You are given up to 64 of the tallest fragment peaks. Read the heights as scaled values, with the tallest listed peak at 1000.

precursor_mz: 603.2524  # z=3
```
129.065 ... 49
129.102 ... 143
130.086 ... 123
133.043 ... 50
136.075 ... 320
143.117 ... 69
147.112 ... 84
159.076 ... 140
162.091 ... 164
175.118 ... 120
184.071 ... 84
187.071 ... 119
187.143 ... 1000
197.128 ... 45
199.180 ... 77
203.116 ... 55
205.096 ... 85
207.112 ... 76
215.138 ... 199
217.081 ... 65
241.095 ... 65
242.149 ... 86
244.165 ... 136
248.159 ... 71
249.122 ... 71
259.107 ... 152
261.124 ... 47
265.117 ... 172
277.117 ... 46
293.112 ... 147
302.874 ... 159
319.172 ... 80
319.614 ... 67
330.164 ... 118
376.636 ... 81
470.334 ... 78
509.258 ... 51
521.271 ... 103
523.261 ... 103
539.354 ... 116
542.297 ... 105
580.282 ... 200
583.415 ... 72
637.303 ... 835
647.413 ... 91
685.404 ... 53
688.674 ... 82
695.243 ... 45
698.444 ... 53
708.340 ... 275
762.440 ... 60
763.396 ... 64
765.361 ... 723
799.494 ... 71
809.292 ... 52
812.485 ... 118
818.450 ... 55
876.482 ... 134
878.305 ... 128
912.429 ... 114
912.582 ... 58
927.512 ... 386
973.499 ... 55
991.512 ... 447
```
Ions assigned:
mz,ion
175.12,y1
319.17,y3
523.26,y5
580.28,y6
637.30,y7
708.34,y8
765.36,y9
912.43,y10
277.12,b2
695.24,b7
809.29,b9
259.11,b2-H2O
878.31,b10-H2O
162.09,a1
249.12,a2
133.04,imm. C(cam)
First choice: [+42.0106]-FSSC[+57.0215]GGGGGSFGAGGGFGSR
Estimated probability: 0.80
Not ruled out: none

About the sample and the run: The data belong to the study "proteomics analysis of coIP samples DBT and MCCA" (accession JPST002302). The sample is from Mus musculus. Experimental condition: genotype: wild type; treatment: anti-MCCA antibody pull-down. Digested with trypsin. The instrument was Q Exactive, and the fragmentation method was HCD.